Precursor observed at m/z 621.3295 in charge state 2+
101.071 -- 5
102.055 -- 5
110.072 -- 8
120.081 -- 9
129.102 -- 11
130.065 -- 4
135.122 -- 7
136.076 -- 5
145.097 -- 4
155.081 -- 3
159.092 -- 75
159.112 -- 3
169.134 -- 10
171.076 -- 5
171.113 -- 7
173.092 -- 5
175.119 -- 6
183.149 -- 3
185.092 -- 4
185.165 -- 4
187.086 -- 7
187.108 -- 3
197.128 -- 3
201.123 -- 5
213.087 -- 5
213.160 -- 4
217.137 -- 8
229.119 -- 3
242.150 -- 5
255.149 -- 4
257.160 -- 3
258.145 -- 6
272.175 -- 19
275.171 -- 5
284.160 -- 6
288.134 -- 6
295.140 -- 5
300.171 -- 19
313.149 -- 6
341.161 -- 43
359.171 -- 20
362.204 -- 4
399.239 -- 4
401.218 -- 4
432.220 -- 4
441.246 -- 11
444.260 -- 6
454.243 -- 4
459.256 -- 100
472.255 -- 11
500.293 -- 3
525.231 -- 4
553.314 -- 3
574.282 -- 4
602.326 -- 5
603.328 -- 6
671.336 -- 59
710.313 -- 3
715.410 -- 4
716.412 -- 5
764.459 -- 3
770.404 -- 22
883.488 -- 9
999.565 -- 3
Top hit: ATWLVPDPSQK, probability 99%
Mods: none
Elemental formula: C57H88N14O17
Share of listed intensity explained: 78%
Cleavages seen: 8 of 10
Organism: Mus musculus
Order taken from the database: A1-T2, Q10-K11
Fragment ions: 459.256: y4 | 159.092: imm W | 671.336: y6 | 341.161: b3-H2O | 770.404: y7 | 359.171: b3 | 300.171: internal WL | 272.175: internal WL-CO | 472.255: b4 | 441.246: y4-H2O | 129.102: y1-H2O | 169.134: internal VP-CO | 883.488: y8 | 288.134: internal TW | 313.149: internal PSQ | 444.260: a4 | 258.145: y2-NH3 | 295.140: internal PSQ-H2O | 173.092: b2 | 213.087: internal PD | 275.171: y2 | 101.071: imm Q | 401.218: internal TWL | 213.160: internal LV | 145.097: a2 | 362.204: y3 | 525.231: internal PDPSQ | 454.243: b4-H2O | 185.092: internal PS | 574.282: y5 | 399.239: internal WLV | 185.165: internal LV-CO | 155.081: b2-H2O | 197.128: internal VP | 257.160: y2-H2O | 553.314: b5-H2O

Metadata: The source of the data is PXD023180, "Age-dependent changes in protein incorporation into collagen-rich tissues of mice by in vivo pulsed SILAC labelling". The specimen is from Mus musculus. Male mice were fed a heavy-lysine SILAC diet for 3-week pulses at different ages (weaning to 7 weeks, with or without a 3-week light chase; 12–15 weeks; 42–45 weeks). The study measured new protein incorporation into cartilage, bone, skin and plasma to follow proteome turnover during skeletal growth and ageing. Sample conditions: treatment: pulsed SILAC heavy lysine diet. Proteolytic enzyme: trypsin. The spectra were recorded with HCD fragmentation.